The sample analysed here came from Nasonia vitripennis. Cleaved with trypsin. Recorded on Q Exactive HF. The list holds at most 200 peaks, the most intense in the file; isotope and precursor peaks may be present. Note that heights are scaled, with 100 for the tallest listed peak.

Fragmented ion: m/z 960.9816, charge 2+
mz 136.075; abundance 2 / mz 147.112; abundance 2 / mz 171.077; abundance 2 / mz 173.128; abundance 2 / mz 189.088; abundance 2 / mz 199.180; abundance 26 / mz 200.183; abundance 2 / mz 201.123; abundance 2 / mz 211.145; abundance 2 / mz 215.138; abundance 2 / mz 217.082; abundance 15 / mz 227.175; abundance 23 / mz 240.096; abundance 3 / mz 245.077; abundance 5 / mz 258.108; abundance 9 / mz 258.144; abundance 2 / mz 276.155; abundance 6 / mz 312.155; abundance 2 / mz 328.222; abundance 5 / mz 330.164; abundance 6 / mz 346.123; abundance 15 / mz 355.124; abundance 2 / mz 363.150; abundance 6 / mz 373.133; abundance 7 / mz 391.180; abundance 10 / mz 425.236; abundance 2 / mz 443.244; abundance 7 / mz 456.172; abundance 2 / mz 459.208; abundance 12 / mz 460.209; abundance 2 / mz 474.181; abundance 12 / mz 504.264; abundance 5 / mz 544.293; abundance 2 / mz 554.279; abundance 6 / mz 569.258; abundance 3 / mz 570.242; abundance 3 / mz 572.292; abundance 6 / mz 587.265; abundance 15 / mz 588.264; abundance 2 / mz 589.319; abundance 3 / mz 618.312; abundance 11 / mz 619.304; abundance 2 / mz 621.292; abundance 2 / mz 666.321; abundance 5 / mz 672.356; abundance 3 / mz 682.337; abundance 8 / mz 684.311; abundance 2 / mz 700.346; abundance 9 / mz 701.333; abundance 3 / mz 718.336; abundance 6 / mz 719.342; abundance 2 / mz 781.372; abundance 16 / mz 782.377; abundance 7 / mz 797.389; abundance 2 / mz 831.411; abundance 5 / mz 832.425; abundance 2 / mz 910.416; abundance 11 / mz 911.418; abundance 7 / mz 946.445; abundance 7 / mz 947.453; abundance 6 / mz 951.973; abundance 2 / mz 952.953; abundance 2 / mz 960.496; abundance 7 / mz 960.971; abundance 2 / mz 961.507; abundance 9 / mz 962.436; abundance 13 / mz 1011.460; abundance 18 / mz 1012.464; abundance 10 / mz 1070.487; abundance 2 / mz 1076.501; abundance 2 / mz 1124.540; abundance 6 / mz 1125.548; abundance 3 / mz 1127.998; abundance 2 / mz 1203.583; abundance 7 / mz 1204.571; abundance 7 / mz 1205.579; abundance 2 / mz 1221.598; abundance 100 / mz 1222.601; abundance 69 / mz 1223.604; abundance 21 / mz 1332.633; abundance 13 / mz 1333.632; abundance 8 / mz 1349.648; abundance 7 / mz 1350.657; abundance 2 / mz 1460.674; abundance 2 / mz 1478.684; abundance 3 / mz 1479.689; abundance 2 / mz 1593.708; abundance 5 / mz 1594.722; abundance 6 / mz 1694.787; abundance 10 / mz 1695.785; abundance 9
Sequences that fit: {"ILTDEQPLTEYNIDEK": "high"}
Modified residues: none
Molecular formula: C84H133N19O32
Precursor mass error: +6.4 ppm
Bond coverage: 14 of 15
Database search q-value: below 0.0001
Protein match: UV excision repair protein RAD23 (A0A7M7GG87)
Protein positions: 49-64
Organism: Nasonia vitripennis
Assignments: y10 (1221.60), y10 M+1 (1222.60), a2 (199.18), b2 (227.18), y10 M+2 (1223.60), y8 (1011.46), y6 (781.37), int. TD (217.08), int. TDE (346.12), y11-17 (1332.63), int. LTDE (459.21), int. TDEQ (474.18), y5 (618.31), y7 (910.42), y3 (391.18), y8 M+1 (1012.46), y14 (1694.79), b6 (700.35), y14 M+1 (1695.79), int. EQ (258.11), y11-17 M+1 (1333.63), b6-18 (682.34), y11 (1349.65), y7 M+1 (911.42), y10-18 (1203.58), b4 (443.24), y6 M+1 (782.38), int. DEQ (373.13), y10-17 (1204.57), y13 M+1 (1594.72), b5-18 (554.28), y9 (1124.54), b5 (572.29), int. LTD (330.16), y2 (276.16), int. PLTEYN (718.34), y11-18^2 (666.32), y13 (1593.71), int. DE (245.08), y4 (504.26), b3 (328.22), a6 (672.36), int. EQ-18 (240.10), y9 M+1 (1125.55), y12 (1478.68), y2-18 (258.14), y12 M+1 (1479.69), int. LT (215.14), int. PLTEYN M+1 (719.34), y1 (147.11), a5 (544.29), imm Y (136.08), y11 M+1 (1350.66), b4-18 (425.24), y10-17 M+1 (1205.58), a2 M+1 (200.18), int. LTDE M+1 (460.21), prec-18^2 (951.97), int. DEQ-18 (355.12), y12-18 (1460.67), int. PL (211.15), prec^2 (960.97), b7 (797.39), int. LTD-18 (312.16), int. TD-28 (189.09)